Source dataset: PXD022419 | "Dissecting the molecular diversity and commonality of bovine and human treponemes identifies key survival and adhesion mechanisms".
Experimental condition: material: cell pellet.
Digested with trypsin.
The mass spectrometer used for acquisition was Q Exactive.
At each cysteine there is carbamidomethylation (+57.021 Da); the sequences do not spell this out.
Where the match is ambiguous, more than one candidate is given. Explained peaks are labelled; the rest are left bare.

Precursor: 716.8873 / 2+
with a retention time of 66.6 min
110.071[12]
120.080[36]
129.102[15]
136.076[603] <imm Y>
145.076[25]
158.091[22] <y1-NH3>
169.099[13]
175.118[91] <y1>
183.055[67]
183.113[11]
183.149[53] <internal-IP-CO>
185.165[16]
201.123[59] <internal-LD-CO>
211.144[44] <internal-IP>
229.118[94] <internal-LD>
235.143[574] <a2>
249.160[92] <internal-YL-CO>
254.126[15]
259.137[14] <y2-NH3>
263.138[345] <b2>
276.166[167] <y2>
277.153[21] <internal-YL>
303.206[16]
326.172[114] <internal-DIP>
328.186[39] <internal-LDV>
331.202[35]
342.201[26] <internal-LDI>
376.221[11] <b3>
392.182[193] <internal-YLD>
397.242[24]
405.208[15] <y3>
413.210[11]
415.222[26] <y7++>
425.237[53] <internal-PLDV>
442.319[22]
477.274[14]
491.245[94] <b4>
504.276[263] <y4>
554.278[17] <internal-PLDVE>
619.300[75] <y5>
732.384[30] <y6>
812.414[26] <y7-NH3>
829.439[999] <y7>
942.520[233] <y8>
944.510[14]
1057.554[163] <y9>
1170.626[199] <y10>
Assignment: VYLDIPLDVETR
Certainty: confident
Mods: none | Molecular formula: C65H105N15O21 | Calculated monoisotopic mass: 1431.7609 Da | Error: -0.6 ppm | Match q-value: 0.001 | Residues the ladder does not order: V1-Y2